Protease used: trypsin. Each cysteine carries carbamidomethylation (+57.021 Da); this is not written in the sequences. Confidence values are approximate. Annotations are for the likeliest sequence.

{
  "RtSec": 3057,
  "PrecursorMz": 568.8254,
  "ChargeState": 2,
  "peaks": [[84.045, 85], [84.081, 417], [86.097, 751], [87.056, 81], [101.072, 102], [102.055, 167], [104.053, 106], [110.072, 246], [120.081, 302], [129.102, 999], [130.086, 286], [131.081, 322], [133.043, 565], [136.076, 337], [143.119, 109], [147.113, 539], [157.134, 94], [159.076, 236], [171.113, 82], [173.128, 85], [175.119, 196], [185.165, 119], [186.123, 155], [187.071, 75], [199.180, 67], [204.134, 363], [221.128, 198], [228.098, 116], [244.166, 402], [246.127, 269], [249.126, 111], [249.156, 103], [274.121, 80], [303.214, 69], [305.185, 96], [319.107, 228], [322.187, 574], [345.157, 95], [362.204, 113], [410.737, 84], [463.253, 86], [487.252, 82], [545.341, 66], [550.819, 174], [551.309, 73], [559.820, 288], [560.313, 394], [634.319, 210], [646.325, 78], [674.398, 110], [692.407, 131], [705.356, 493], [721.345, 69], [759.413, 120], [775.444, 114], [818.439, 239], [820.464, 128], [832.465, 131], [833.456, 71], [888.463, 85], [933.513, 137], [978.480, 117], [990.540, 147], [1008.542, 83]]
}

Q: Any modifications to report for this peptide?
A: None.

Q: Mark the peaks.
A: 84.081 Imm-K-NH3, 86.097 Imm-L/I, 120.081 Imm-F, 129.102 y1-H2O, 130.086 y1-NH3, 147.113 y1, 186.123 y2-H2O, 204.134 y2, 305.185 y3, 362.204 y4, 463.253 y5, 487.252 b10-NH3(2+), 559.820 precursor-H2O(2+), 560.313 precursor-NH3(2+), 674.398 b6, 775.444 b7, 832.465 b8, 933.513 b9, 990.540 b10

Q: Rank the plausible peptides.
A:
1) RLGFSLTGTGK - near certain, 99%